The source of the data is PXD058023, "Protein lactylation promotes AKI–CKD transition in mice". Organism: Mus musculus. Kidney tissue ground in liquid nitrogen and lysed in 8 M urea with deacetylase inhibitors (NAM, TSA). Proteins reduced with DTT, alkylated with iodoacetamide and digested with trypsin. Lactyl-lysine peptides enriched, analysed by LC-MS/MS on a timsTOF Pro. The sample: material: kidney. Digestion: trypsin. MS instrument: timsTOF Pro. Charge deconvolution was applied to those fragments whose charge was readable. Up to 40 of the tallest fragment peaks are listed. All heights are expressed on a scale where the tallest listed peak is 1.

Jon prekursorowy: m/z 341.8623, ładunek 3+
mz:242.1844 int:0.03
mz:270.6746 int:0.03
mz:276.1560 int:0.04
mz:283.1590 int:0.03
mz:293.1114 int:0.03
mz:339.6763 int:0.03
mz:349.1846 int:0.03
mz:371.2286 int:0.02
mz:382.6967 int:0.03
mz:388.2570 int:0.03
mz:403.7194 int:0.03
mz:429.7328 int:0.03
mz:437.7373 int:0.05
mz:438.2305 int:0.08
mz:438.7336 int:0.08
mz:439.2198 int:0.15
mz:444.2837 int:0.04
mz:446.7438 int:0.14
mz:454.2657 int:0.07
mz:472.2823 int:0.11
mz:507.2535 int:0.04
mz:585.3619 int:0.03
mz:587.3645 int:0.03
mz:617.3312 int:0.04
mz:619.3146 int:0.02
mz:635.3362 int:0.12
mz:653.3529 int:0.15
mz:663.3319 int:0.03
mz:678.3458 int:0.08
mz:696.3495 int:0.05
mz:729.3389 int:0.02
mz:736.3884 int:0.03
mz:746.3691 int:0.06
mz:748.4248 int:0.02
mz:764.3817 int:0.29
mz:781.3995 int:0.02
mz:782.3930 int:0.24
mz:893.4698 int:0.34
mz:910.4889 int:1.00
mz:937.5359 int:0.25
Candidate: LKEK[+86.0368]YEK, highly likely, 90%
Mods: hydroxyisobutyrylation on K4
Formula: C47H78N10O15
Precursor error: +0.3 ppm
Backbone bonds with an ion: 5 of 6
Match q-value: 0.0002
Marked peaks:
276.1560	y(2)
439.2198	y(3)
653.3529	y(4)
782.3930	y(5)
910.4889	y(6)
242.1844	b(2)
371.2286	b(3)
585.3619	b(4)
748.4248	b(5)
635.3362	y(4)-H2O
764.3817	y(5)-H2O
382.6967	y(5)-H2O²⁺
893.4698	y(6)-NH3
446.7438	y(6)-H2O²⁺
293.1114	internal-YE